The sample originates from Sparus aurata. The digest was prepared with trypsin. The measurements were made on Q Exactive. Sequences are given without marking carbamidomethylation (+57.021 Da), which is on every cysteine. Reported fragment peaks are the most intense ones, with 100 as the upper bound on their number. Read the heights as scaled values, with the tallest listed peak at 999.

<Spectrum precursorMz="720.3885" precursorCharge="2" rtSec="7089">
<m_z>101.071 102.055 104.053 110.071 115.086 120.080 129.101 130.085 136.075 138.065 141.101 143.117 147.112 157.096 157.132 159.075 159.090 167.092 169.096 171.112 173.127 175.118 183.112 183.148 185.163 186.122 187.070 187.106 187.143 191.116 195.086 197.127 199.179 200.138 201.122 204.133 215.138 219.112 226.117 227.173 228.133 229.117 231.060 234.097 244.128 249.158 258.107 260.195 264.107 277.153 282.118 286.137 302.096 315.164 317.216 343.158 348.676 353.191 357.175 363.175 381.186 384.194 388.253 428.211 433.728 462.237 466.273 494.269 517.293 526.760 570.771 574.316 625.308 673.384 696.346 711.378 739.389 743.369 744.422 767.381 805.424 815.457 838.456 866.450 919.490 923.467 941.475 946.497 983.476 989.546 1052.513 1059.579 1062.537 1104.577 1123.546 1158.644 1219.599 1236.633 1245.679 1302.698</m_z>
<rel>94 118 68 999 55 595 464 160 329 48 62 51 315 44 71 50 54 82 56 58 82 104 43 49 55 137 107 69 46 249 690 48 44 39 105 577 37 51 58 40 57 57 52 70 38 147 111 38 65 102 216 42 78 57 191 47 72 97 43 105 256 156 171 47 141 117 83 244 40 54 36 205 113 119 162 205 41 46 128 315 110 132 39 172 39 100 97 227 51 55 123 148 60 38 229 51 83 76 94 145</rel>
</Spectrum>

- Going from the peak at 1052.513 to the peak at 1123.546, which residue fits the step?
  The residue matching the gap of 71.033 is alanine (A), residue mass 71.037.

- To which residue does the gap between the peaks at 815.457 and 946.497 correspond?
  Taking the difference yields 131.040, in agreement with methionine (M), residue mass 131.040.

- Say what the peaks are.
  {"102.055": "immonium E", "104.053": "immonium M", "110.071": "immonium H", "129.101": "y1-H2O", "130.085": "y1-NH3", "143.117": "AV-CO internal", "147.112": "y1", "157.096": "VG internal", "159.075": "GE-CO internal", "167.092": "a2", "171.112": "AV internal", "186.122": "y2-H2O", "187.070": "GE internal", "187.106": "y2-NH3", "195.086": "b2", "204.133": "y2", "226.117": "GSV-H2O internal", "228.133": "AVG internal", "244.128": "GSV internal", "258.107": "GEA internal", "264.107": "b3-H2O", "282.118": "b3", "286.137": "VGE internal", "317.216": "y3", "348.676": "b7²⁺", "353.191": "a4", "357.175": "AVGE internal", "363.175": "b4-H2O", "381.186": "b4", "384.194": "b8²⁺", "388.253": "y4", "433.728": "b9²⁺", "462.237": "b10²⁺", "466.273": "a5", "494.269": "b5", "517.293": "y5", "526.760": "b11²⁺", "574.316": "y6", "625.308": "b6", "673.384": "y7", "696.346": "b7", "711.378": "prec-H2O²⁺", "739.389": "a8", "744.422": "y8", "767.381": "b8", "815.457": "y9", "838.456": "a9", "866.450": "b9", "923.467": "b10", "946.497": "y10", "1052.513": "b11", "1059.579": "y11", "1123.546": "b12", "1158.644": "y12", "1236.633": "b13", "1245.679": "y13", "1302.698": "y14"}

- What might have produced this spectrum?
  * HGSVIMAAVGEAIGK - near certain

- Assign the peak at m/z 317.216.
  It is y3 at m/z 317.216: the last 3 residues (IGK), charge 1+.